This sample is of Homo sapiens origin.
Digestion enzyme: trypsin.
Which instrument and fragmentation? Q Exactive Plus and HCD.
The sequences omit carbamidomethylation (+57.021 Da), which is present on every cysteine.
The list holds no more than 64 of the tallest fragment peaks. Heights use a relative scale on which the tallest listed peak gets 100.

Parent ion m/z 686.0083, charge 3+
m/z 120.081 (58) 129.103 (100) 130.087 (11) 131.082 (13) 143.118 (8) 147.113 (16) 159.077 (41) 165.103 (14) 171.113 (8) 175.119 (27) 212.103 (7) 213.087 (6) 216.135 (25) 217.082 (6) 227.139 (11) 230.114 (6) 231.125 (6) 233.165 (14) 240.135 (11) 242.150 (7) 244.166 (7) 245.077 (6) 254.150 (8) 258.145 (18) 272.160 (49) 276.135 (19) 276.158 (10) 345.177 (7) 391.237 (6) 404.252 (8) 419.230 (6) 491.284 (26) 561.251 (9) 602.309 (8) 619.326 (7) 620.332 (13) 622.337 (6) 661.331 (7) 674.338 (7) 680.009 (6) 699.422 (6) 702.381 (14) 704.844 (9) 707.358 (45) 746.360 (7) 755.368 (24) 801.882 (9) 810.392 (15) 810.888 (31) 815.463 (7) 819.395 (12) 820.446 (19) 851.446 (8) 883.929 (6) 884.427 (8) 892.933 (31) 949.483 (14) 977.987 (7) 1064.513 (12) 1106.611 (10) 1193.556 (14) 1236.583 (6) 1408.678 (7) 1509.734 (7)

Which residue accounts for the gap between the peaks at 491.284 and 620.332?
The match is glutamate (E): gap 129.048, residue mass 129.043.

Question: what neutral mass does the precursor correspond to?
2055.003 Da, obtained as 3 × (m/z − 1.00728).

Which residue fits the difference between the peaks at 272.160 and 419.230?
For a gap of 147.070, the match is phenylalanine (F), with residue mass 147.068.

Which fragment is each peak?
129.103 = y1-H2O | 120.081 = imm F | 272.160 = b3 | 707.358 = y6 | 159.077 = b2 | 892.933 = y15(2+) | 810.888 = y14-NH3(2+) | 491.284 = y4 | 216.135 = SK internal | 755.368 = y13(2+) | 820.446 = y7 | 276.135 = FQ internal | 258.145 = y2-H2O | 147.113 = y1 | 810.392 = y14-H2O(2+) | 949.483 = y8 | 1193.556 = y10 | 620.332 = y5 | 131.082 = a2 | 1064.513 = y9 | 819.395 = y14(2+) | 130.087 = y1-NH3 | 276.158 = y2 | 704.844 = y12(2+) | 254.150 = b3-H2O | 884.427 = y15-NH3(2+) | 602.309 = y5-H2O | 171.113 = GL internal | 404.252 = y3 | 143.118 = GL-CO internal | 345.177 = y6-H2O(2+) | 212.103 = QT-H2O internal | 661.331 = y11(2+) | 244.166 = a3 | 1509.734 = y13 | 1408.678 = y12 | 746.360 = y13-H2O(2+) | 977.987 = y17(2+) | 680.009 = parent-H2O(3+) | 883.929 = y15-H2O(2+) | 391.237 = a4 | 245.077 = ED internal | 1236.583 = b11 | 217.082 = SE internal | 230.114 = QT internal | 419.230 = b4

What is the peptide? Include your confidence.
TGLFQTSKEDELSESKEK
How sure: very high
Alternative assignments: none

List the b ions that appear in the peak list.
b2, b3, b4 and b11.

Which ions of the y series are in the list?
y1, y2, y3, y4, y5, y6, y7, y8, y9, y10, y11, y12, y13, y14, y15 and y17.